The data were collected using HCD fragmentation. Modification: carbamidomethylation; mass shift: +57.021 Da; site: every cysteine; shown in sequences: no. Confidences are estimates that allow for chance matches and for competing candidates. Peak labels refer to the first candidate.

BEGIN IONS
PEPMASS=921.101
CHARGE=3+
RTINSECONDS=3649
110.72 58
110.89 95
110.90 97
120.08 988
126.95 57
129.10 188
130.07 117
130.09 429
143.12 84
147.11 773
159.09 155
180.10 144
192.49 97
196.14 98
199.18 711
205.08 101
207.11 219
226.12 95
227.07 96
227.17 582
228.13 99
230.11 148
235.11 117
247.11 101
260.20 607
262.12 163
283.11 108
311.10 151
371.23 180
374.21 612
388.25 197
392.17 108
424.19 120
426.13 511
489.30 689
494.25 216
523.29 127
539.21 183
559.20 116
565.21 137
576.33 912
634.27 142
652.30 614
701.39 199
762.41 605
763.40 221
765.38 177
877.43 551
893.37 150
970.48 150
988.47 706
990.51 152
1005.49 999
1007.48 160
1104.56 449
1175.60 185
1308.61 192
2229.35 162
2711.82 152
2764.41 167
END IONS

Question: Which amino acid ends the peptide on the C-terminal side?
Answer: Lysine (K).

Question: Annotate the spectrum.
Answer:
147.11	y(1)
260.20	y(2)
388.25	y(3)
489.30	y(4)
576.33	y(5)
762.41	y(6)
877.43	y(7)
1005.49	y(8)
1104.56	y(9)
1175.60	y(10)
227.17	b(2)
374.21	b(3)
652.30	b(5)
765.38	b(6)
129.10	y(1)-H2O
130.09	y(1)-NH3
371.23	y(3)-NH3
988.47	y(8)-NH3
494.25	y(8)-H2O++
199.18	a(2)
207.11	SF-CO internal
228.13	VQ internal
230.11	TQ internal
235.11	SF internal
262.12	FN internal
283.11	M[Oxidation]Y-CO internal
311.10	M[Oxidation]Y internal
424.19	LM[Oxidation]Y internal
426.13	M[Oxidation]YD internal
539.21	LM[Oxidation]YD internal
120.08	Imm-F
159.09	Imm-W

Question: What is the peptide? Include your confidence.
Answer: ILM[Oxidation]YDITNEESFNAVQDWSTQIK, probability 99%

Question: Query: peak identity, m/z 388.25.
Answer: m/z 388.25 is assigned as y(3), that is, the last 3 residues (QIK), charge 1+.

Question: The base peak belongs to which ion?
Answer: That's y(8) at m/z 1005.49, in other words the last 8 residues (QDWSTQIK), charge 1+.

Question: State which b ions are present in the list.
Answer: b2, b3, b5 and b6.